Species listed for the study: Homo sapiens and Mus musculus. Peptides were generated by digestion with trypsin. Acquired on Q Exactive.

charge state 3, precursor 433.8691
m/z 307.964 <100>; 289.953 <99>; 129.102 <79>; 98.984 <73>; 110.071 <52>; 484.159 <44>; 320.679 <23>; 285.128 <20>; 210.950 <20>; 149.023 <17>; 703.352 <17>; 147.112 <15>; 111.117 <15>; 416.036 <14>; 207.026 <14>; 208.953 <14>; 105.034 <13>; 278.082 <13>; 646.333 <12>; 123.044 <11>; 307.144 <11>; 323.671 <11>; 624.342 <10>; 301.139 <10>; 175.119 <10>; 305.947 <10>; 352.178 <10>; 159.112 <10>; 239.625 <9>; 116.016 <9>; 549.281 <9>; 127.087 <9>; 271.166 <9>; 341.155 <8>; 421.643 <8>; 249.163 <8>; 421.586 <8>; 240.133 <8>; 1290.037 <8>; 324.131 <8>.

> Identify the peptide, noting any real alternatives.
1) HGEC[Carbamidomethyl]IGPNKC[Carbamidomethyl]K, 99%

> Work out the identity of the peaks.
147.112: y(1) +K, 307.144: y(2) +C[Carbamidomethyl], 549.281: y(4) +NK, 646.333: y(5) +P, 323.671: y(5)²⁺, 703.352: y(6) +G, 352.178: y(6)²⁺, 324.131: b(3) +HGE, 484.159: b(4) +C[Carbamidomethyl], 129.102: y(1)-H2O, 110.071: immonium H